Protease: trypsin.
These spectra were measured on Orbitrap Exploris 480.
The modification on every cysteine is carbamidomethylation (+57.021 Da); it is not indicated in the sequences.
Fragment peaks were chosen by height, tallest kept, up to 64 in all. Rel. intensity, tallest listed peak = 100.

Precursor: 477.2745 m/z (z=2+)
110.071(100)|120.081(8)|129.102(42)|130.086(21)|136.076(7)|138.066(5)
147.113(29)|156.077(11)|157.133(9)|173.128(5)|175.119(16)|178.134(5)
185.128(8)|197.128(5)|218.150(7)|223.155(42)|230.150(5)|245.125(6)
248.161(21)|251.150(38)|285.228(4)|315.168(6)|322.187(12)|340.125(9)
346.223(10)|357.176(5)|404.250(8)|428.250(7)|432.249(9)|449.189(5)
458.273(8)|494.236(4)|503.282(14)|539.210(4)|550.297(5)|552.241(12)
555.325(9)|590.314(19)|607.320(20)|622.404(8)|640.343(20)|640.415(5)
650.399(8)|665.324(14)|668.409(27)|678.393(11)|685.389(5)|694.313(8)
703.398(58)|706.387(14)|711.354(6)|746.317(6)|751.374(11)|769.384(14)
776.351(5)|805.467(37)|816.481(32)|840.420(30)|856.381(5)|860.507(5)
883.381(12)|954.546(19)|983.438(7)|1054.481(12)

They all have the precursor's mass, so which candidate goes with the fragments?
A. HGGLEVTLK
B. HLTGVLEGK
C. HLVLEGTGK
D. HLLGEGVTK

D

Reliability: confident
Interpreted peaks: 110.07: imm. H; 129.10: y1-H2O; 130.09: y1-NH3; 147.11: y1; 223.16: a2; 230.15: y2-H2O; 248.16: y2; 251.15: b2; 346.22: b3-H2O; 357.18: internal LGEG; 404.25: y4; 550.30: b5; 590.31: y6; 607.32: b6; 678.39: a7; 685.39: y7-H2O; 703.40: y7; 706.39: b7; 816.48: y8